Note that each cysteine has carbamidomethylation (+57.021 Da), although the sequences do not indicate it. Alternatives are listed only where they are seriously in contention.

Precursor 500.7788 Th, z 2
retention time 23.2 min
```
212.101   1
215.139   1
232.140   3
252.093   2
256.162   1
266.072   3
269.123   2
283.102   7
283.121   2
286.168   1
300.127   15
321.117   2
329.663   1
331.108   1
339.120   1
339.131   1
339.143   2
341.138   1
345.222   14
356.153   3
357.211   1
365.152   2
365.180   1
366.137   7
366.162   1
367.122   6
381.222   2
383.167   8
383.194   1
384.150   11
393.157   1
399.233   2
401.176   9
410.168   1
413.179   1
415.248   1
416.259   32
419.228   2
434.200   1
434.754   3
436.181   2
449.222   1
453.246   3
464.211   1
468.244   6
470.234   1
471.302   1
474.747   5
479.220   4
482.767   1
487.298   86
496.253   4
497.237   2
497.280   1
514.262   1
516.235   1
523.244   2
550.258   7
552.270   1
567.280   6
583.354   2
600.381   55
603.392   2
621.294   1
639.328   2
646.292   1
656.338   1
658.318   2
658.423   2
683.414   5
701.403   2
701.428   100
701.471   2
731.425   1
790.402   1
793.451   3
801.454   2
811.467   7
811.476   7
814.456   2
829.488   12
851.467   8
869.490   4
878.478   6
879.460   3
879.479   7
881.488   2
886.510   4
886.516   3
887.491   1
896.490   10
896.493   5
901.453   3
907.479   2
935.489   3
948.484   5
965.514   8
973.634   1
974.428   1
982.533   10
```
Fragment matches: 232.140 is y(2), 345.222 is y(3), 416.259 is y(4), 487.298 is y(5), 600.381 is y(6), 701.428 is y(7), 829.488 is y(8), 415.248 is y(8)++, 886.510 is y(9), 300.127 is b(3), 401.176 is b(4), 514.262 is b(5), 656.338 is b(7), 399.233 is y(4)-NH3, 583.354 is y(6)-NH3, 683.414 is y(7)-H2O, 811.476 is y(8)-H2O, 869.490 is y(9)-NH3, 434.754 is y(9)-H2O++, 283.102 is b(3)-NH3, 383.167 is b(4)-H2O, 384.150 is b(4)-NH3, 496.253 is b(5)-H2O, 497.237 is b(5)-NH3, 567.280 is b(6)-H2O, 215.139 is TL internal, 357.211 is TLAA internal
Proposed peptide: NGQTLAAIGR, probability 99%
Mods: none | Elemental formula: C41H73N15O14 | Bond coverage: 8 of 9 | From protein: Outer membrane protein assembly factor BamD (bamD, Q9A6U9) | Taxon: Caulobacter vibrioides | Neutral mass: 999.543 Da | Stretches of unproven order: G9-R10

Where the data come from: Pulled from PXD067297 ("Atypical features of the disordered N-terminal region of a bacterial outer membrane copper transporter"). The sample under study is from Caulobacter vibrioides NA1000. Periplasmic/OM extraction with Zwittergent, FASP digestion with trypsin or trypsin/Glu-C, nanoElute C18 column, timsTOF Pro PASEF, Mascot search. The protein sample was treated with trypsin for digestion. Mass spectrometer used: timsTOF Pro.